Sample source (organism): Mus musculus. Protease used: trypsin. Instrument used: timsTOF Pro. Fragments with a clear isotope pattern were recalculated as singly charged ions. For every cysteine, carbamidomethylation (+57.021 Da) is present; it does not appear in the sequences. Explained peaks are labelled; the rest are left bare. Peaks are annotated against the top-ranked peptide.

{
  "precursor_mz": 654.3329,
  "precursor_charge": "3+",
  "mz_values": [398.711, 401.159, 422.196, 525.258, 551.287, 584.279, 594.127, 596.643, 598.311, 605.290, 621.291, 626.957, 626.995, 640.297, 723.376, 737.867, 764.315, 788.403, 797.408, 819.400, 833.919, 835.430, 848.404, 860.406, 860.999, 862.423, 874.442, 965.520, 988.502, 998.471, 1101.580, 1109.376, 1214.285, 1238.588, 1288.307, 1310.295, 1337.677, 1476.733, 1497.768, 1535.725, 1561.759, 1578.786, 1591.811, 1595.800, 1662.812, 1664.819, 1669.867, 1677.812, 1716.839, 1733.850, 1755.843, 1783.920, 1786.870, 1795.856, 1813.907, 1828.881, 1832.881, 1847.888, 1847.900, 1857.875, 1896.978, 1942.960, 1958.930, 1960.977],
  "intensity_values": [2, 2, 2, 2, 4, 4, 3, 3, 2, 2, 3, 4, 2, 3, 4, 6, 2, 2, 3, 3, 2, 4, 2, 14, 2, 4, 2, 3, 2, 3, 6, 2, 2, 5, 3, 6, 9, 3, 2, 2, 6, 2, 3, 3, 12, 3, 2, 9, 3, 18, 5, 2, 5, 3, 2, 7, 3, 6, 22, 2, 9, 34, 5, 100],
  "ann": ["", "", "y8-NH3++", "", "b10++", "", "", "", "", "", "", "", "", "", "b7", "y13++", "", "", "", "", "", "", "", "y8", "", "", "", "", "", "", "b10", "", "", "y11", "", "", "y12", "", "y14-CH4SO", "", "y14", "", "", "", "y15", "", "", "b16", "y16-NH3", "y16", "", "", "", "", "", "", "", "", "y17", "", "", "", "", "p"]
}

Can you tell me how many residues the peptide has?
18 residues.

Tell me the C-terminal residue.
It is lysine (K).

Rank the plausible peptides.
INATSHVIQHPM[+15.9949]FGAGHK (very high, 99%)

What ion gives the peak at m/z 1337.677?
For m/z 1337.677, the assignment is y12: the last 12 residues (VIQHPMFGAGHK), charge 1+.